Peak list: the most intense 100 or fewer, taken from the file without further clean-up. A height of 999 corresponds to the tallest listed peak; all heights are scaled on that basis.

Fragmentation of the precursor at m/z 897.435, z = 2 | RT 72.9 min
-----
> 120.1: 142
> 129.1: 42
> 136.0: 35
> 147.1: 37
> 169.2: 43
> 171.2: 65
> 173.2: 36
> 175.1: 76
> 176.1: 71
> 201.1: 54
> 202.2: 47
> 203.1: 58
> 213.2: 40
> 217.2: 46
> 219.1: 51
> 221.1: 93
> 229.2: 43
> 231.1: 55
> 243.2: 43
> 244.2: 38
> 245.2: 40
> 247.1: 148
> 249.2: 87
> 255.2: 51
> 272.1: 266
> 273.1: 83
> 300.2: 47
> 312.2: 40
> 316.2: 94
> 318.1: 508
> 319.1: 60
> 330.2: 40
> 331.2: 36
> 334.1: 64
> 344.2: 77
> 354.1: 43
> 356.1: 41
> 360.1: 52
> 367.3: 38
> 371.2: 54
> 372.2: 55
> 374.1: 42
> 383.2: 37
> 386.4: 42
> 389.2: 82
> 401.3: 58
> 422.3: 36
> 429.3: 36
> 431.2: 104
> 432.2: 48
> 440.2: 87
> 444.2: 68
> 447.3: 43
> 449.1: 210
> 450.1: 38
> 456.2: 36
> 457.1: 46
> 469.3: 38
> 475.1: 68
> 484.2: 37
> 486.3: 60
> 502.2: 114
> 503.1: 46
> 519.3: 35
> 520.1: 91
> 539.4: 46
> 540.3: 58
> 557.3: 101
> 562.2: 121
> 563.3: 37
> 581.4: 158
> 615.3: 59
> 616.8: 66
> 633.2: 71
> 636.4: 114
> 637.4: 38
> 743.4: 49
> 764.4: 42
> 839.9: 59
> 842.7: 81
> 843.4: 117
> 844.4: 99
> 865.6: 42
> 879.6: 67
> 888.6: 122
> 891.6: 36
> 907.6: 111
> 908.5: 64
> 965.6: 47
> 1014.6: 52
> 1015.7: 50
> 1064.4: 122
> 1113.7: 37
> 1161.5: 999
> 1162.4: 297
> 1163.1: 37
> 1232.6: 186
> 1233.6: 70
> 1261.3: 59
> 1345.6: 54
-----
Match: DMAMLAPGYTQTLEPR, probability 0.98
Precursor neutral mass: 1792.855 Da
Ions assigned:
imm Y: 136.0
y_1+: 175.1
a_2+: 219.1
b_2+: 247.1
y_2-NH3+: 255.2
y_2+: 272.1
b_3+: 318.1
y_3-H2O+: 383.2
y_3+: 401.3
b_4-H2O+: 431.2
b_4+: 449.1
b_4+ isotope: 450.1
b_5+: 562.2
b_5+ isotope: 563.3
y_10++: 581.4
y_5+: 615.3
y_11++: 616.8
b_6+: 633.2
y_6+: 743.4
y_15++: 839.9
y_7+: 844.4
precursor-H2O++: 888.6
y_9+: 1064.4
y_10+: 1161.5
y_11+: 1232.6
y_11+ isotope: 1233.6
y_12+: 1345.6

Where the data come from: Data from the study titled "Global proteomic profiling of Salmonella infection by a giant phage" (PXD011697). Organism: Salmonella phage SPN3US. Recorded for this sample: material: cells; medium: M9CA medium with glucose. The protein sample was treated with trypsin for digestion. The instrument was Orbitrap Fusion Lumos. Fragments were measured at unit resolution, so match them within 0.5 m/z.